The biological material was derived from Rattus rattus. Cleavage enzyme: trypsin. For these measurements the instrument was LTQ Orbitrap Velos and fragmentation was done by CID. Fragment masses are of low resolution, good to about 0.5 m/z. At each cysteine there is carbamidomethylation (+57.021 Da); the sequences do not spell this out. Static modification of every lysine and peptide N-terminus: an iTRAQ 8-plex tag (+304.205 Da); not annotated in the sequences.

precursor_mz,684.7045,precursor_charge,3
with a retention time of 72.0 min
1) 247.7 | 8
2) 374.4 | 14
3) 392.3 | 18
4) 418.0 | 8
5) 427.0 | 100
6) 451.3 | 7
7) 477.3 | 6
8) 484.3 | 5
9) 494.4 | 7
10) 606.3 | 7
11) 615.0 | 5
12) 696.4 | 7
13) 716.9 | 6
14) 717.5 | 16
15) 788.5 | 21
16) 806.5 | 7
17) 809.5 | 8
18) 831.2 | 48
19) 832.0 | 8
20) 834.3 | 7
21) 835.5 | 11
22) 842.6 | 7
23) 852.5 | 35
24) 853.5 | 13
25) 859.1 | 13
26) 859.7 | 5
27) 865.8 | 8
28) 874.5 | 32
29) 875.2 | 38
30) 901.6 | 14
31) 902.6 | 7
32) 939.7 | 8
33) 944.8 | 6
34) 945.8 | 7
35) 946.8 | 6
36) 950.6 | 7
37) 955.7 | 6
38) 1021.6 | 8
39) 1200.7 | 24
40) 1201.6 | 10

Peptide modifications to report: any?
No, there is none to report.

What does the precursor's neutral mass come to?
In daltons, 2051.092, from (m/z − 1.00728) × 3.

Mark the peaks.
m/z 247.7: y3^2
m/z 392.3: b1
m/z 427.0: y7^2
m/z 451.3: b6^2
m/z 477.3: y3-NH3
m/z 494.4: y3
m/z 606.3: y4-NH3
m/z 716.9: y13-H2O^2
m/z 717.5: b4
m/z 788.5: b5
m/z 831.2: y15^2
m/z 835.5: y7-NH3
m/z 852.5: y7
m/z 853.5: y7 M+1
m/z 901.6: b6
m/z 902.6: b6 M+1
m/z 939.7: b15^2
m/z 950.6: y8-NH3
m/z 1021.6: y9-NH3
m/z 1200.7: b9
m/z 1201.6: b9 M+1

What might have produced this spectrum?
SPLDAIIADGTAEYRR (prob. 99%)

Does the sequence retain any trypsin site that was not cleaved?
Yes, 1; the enzyme did not cut after R15.